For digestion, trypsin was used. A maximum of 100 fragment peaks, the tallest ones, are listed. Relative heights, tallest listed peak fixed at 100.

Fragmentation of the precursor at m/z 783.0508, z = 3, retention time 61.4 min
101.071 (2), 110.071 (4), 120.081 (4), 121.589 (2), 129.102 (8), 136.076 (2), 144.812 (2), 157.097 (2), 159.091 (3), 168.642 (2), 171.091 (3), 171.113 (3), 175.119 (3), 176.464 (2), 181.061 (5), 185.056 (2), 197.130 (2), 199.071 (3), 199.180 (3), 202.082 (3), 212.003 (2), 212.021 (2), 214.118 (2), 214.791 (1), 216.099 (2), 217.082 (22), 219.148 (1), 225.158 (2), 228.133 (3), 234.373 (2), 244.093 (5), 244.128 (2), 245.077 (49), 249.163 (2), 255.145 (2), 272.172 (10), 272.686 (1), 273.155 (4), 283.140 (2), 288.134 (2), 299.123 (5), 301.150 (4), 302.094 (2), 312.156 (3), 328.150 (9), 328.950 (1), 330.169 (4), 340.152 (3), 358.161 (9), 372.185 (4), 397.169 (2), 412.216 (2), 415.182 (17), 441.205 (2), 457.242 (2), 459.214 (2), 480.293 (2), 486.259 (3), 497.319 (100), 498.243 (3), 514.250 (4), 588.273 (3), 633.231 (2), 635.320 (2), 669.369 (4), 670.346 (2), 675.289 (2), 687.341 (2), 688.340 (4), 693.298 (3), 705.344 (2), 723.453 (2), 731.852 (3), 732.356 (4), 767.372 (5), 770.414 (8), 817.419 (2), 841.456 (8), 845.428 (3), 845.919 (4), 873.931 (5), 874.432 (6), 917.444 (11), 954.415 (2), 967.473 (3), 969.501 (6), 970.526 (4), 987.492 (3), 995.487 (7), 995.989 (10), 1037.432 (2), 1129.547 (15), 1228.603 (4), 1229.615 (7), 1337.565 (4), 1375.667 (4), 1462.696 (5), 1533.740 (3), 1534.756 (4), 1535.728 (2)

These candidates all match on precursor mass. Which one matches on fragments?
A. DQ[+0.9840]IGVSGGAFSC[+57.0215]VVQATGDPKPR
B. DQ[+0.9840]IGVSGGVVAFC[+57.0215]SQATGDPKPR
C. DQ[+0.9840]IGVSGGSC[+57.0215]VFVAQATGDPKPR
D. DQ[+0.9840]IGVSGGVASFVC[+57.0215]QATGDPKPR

D, that is, DQ[+0.9840]IGVSGGVASFVC[+57.0215]QATGDPKPR. Match counts for b and y ions: 16 for A, 18 for B, 16 for C and 24 for D.

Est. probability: 0.98
Ion assignments: 101.07 [imm(Q)] | 120.08 [imm(F)] | 129.10 [internal-GV-28] | 157.10 [internal-GV] | 171.11 [internal-IG] | 175.12 [y1] | 202.08 [internal-SGG] | 214.12 [internal-GGV] | 217.08 [a2] | 228.13 [internal-GVA] | 244.13 [internal-GVS] | 245.08 [b2] | 249.16 [y4^2] | 255.15 [y2-17] | 272.17 [y2] | 283.14 [internal-QAT-18] | 301.15 [internal-QAT] | 330.17 [a3] | 340.15 [b3-18] | 358.16 [b3] | 397.17 [b4-18] | 415.18 [b4] | 480.29 [y4-17] | 486.26 [a5] | 497.32 [y4] | 514.25 [b5] | 669.37 [y6] | 688.34 [y12^2] | 731.85 [y13^2] | 732.36 [y13^2 iso1] | 767.37 [y14^2] | 770.41 [y7] | 841.46 [y8] | 845.43 [y16^2] | 873.93 [y17^2] | 874.43 [y17^2 iso1] | 917.44 [y18^2] | 969.50 [y9] | 995.49 [y20^2] | 995.99 [y20^2 iso1] | 1129.55 [y10] | 1228.60 [y11] | 1375.67 [y12] | 1462.70 [y13] | 1533.74 [y14] | 1534.76 [y14 iso1]